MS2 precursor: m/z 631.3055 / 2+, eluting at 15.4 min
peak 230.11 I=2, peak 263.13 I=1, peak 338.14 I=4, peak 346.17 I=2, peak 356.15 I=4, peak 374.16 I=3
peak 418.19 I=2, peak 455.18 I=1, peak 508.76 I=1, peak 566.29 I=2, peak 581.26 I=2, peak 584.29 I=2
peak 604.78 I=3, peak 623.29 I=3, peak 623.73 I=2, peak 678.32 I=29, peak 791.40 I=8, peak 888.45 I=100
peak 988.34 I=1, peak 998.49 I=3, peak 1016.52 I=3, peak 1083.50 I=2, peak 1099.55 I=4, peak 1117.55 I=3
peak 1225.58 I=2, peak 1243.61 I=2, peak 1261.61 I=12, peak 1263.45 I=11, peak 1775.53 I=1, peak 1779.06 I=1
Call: GSTQPLPYDGAR
How sure: almost certain
Could also be: none in contention
Modifications: none | Theoretical neutral mass: 1260.6099 Da | Error: -10.6 ppm | Matched intensity: 82% | Bonds covered: 6 of 11 | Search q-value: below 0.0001 | Protein match: protein disulfide-isomerase (PDIGIT_LOCUS14440, A0A9W4UUL9) | Location: 289-300 | Precursor neutral mass: 1260.596 Da
Peaks accounted for: a4 346.17 | b4-H2O 356.15 | b4 374.16 | y9++ 508.76 | b6-H2O 566.29 | y5 581.26 | b6 584.29 | y6 678.32 | y7 791.40 | y8 888.45 | y9-H2O 998.49 | y9 1016.52 | y10-H2O 1099.55 | y10 1117.55 | parent 1261.61

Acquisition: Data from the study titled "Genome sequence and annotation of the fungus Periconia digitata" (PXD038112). The sample comes from Periconia digitata. Recorded for this sample: strain: Y3 (CNCM I-4278); material: mycelium. Proteins were cut into peptides with trypsin. The experiment used timsTOF Pro as its mass spectrometer.